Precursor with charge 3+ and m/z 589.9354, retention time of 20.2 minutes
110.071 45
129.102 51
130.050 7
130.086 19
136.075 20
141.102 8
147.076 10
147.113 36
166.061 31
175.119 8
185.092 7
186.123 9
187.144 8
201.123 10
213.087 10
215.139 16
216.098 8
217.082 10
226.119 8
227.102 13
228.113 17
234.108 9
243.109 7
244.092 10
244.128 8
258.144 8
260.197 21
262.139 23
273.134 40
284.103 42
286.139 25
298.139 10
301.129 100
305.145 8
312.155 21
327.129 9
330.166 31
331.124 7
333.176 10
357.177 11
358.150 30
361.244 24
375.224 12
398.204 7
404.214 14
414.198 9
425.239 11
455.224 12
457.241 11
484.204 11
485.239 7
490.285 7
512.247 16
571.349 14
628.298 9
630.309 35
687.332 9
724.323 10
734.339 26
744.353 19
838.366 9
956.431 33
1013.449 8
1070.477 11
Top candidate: YHPDK(+57.02)NPDNPEAADK
Conf.: 75%
Other contenders: YHPD(+57.02)KNPDNPEAADK (confidence 5%)
Too few site-determining ions to place the modification firmly.
Protein: DnaJ homolog subfamily C member 5 (DNAJC5, Q29455)
Marked peaks under the best match:
110.071 immonium H
129.102 y1-H2O
130.086 y1-NH3
136.075 immonium Y
147.113 y1
185.092 int PD-CO
213.087 int PD
227.102 int PE
244.128 y2-H2O
262.139 y2
273.134 a2
298.139 int PEA
301.129 b2
327.129 int NPD
333.176 y3
398.204 int PDK(+57.02)
404.214 y4
484.204 int PEAAD
512.247 int PDK(+57.02)N
628.298 y11^2
630.309 y6
724.323 int PDK(+57.02)NPD
734.339 y13^2
744.353 y7
956.431 y9
1070.477 y10

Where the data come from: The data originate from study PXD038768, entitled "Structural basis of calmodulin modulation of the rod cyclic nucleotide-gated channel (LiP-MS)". The sample analysed here came from Bos taurus. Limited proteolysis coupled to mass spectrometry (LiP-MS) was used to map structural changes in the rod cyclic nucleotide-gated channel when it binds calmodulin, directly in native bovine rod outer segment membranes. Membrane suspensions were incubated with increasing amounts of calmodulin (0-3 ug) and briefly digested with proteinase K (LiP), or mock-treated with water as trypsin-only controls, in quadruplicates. The sample: material: rod outer segment membranes. The protease used was trypsin. Spectra from Orbitrap Exploris 480, fragmentation method HCD.